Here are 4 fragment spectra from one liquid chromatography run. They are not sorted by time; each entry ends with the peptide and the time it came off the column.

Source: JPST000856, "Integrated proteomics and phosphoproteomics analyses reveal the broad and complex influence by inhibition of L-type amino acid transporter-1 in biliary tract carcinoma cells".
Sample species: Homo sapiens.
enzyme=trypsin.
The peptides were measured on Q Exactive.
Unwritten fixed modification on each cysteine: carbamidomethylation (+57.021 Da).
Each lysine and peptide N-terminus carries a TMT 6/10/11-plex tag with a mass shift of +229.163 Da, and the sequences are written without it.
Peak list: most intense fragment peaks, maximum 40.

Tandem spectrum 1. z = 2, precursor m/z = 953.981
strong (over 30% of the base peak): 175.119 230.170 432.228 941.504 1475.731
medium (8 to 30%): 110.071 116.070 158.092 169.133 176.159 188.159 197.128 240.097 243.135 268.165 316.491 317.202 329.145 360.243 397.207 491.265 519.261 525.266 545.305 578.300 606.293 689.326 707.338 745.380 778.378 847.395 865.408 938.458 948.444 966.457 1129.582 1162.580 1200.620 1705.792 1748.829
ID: SDSSTASTPVAEQIER
Posterior probability: 0.99
Explained peaks:
  158.092 y1-NH3
  169.133 internal-PV-CO
  175.119 y1
  197.128 internal-PV
  230.170 cleaved tag
  243.135 internal-IE
  268.165 internal-PVA
  317.202 b1
  329.145 internal-AEQ
  397.207 internal-PVAE
  432.228 b2
  491.265 a3
  519.261 b3
  525.266 internal-PVAEQ
  545.305 y4
  578.300 a4
  606.293 b4
  689.326 b5-H2O
  707.338 b5
  745.380 y6
  778.378 b6
  847.395 b7-H2O
  865.408 b7
  938.458 a8
  941.504 y8
  948.444 b8-H2O
  966.457 b8
  1129.582 y10
  1162.580 b10
  1200.620 y11
  1475.731 y14
RT (min): 65.3

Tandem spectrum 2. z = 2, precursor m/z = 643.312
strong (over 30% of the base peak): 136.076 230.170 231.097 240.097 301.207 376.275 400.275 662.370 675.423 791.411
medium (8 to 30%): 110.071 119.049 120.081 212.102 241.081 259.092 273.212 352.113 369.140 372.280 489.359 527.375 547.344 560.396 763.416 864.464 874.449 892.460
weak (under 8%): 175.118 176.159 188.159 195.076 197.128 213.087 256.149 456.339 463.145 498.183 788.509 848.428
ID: AVFDETYPD
Posterior probability: 0.99
Explained peaks:
  120.081 F immonium
  136.076 Y immonium
  213.087 y2-H2O
  230.170 cleaved tag
  231.097 y2
  273.212 a1
  301.207 b1
  372.280 a2
  400.275 b2
  547.344 b3
  662.370 b4
  763.416 a5
  791.411 b5
  864.464 a6
  874.449 b6-H2O
  892.460 b6
RT (min): 93.8

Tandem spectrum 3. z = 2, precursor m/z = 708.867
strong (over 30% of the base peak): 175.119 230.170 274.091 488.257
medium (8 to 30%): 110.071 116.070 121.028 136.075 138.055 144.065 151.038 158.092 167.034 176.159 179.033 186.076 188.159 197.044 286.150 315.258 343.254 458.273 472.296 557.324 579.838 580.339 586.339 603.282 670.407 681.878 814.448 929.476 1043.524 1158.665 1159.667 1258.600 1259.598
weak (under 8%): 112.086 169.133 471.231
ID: IENLDDNAQR
Posterior probability: 0.99
Explained peaks:
  112.086 R-NH3 immonium
  158.092 y1-NH3
  175.119 y1
  230.170 cleaved tag
  286.150 y2-NH3
  315.258 a1
  343.254 b1
  471.231 y4-NH3
  472.296 b2
  488.257 y4
  586.339 b3
  603.282 y5
  814.448 b5
  929.476 b6
  1043.524 b7
RT (min): 64.0

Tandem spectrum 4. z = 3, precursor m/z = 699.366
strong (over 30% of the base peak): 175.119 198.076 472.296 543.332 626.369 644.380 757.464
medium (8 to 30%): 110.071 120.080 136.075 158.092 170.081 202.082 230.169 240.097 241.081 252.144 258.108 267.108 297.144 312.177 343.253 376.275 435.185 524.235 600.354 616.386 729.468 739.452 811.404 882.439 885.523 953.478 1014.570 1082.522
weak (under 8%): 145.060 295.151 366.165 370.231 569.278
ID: LEATLQEEAAIQ[Deamidated]QEHR
Posterior probability: 0.95
Explained peaks:
  110.071 H immonium
  158.092 y1-NH3
  175.119 y1
  230.169 cleaved tag
  240.097 internal-QE-H2O
  258.108 internal-QE
  267.108 internal-EH
  295.151 y2-NH3
  312.177 y2
  343.253 b1
  472.296 b2
  543.332 b3
  569.278 y4
  616.386 a4
  626.369 b4-H2O
  644.380 b4
  729.468 a5
  739.452 b5-H2O
  757.464 b5
  811.404 y6
  882.439 y7
  885.523 b6
  953.478 y8
  1014.570 b7
  1082.522 y9
RT (min): 97.2